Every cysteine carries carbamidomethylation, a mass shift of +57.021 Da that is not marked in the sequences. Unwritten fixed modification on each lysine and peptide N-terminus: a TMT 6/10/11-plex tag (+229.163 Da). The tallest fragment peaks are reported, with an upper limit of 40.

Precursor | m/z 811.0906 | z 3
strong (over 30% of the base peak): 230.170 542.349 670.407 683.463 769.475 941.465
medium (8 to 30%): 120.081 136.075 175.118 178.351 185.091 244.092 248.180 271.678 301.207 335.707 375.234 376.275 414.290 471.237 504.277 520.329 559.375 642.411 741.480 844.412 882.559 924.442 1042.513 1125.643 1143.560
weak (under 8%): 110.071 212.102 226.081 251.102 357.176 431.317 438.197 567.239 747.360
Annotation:
  175.118 y1 +R
  375.234 y3 +LS
  504.277 y4 +E
  747.360 y6 +NE
  844.412 y7 +P
  941.465 y8 +P
  471.237 y8²⁺
  1042.513 y9 +T
  1143.560 y10 +T
  301.207 b1 +A
  414.290 b2 +L
  542.349 b3 +Q
  670.407 b4 +Q
  769.475 b5 +V
  882.559 b6 +I
  1125.643 b8 +QD
  924.442 y8-NH3
  642.411 a4
  741.480 a5
  212.102 PN internal
  244.092 QD internal
  357.176 IQD internal
  438.197 PPNE internal
  567.239 PPNEE internal
  136.075 imm(Y)
  230.170 intact tag
Proposed peptide: ALQQVIQDYTTPPNEELSR (0.99)
Modifications: only the fixed ones
Calculated mass: 2430.2594 Da
Error: -3.9 ppm
Protein: Translation initiation factor eIF2B subunit delta (EIF2B4, Q9UI10)
Protein positions: 232-250
Taxon: Homo sapiens

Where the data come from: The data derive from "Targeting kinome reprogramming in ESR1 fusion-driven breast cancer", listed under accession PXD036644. Organisms in this study: Homo sapiens and Mus musculus. Recorded for this sample: material: patient-derived xenograft tumor; clinical group: ER-positive breast cancer; fraction: 04. Protease used: trypsin. Spectra from LTQ Orbitrap, fragmentation method HCD.